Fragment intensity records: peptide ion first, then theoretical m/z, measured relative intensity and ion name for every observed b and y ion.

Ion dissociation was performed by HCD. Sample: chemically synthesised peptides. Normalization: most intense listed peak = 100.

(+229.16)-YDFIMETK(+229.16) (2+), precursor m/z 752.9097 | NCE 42
[
{376.276, 26.0} y1,
{393.234, 19.0} b1,
{477.323, 29.0} y2,
{508.260, 100.0} b2,
{606.366, 13.0} y3,
{655.329, 45.0} b3,
{737.406, 22.0} y4,
{768.413, 27.0} b4,
{850.491, 8.0} y5,
{899.453, 12.0} b5,
{997.559, 7.0} y6,
{1028.496, 8.0} b6,
{1112.586, 3.0} y7,
{1129.544, 2.0} b7
]

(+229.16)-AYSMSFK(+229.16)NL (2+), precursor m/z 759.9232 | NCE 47
[
{301.207, 100.0} b1,
{464.271, 47.0} b2,
{551.303, 49.0} b3,
{603.403, 14.0} y3,
{682.343, 26.0} b4,
{750.471, 3.0} y4,
{769.375, 21.0} b5,
{837.503, 5.0} y5,
{916.444, 4.0} b6
]

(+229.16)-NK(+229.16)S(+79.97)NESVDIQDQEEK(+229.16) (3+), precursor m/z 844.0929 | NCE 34
[
{344.213, 11.0} b1,
{351.239, 13.0} b2(2+),
{376.276, 100.0} y1,
{491.760, 4.0} b4(2+),
{505.318, 47.0} y2,
{556.281, 7.0} b5(2+),
{634.361, 37.0} y3,
{706.845, 41.0} b8(2+),
{762.419, 53.0} y4,
{827.416, 20.0} b10(2+),
{877.446, 54.0} y5,
{1005.505, 25.0} y6,
{1118.589, 28.0} y7,
{1233.616, 20.0} y8,
{1332.684, 10.0} y9,
{1419.716, 7.0} y10
]

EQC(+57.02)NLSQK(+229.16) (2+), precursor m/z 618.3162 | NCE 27
[
{258.108, 7.0} b2,
{376.276, 43.0} y1,
{418.139, 7.0} b3,
{489.766, 31.0} y6(2+),
{504.334, 50.0} y2,
{591.366, 100.0} y3,
{645.266, 14.0} b5,
{704.450, 16.0} y4,
{818.493, 21.0} y5,
{978.524, 27.0} y6
]

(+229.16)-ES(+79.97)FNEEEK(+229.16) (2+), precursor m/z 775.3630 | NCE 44
[
{359.213, 100.0} b1,
{376.276, 98.0} y1,
{505.318, 51.0} y2,
{634.361, 31.0} y3,
{763.404, 10.0} y4,
{877.446, 10.0} y5,
{1024.515, 8.0} y6
]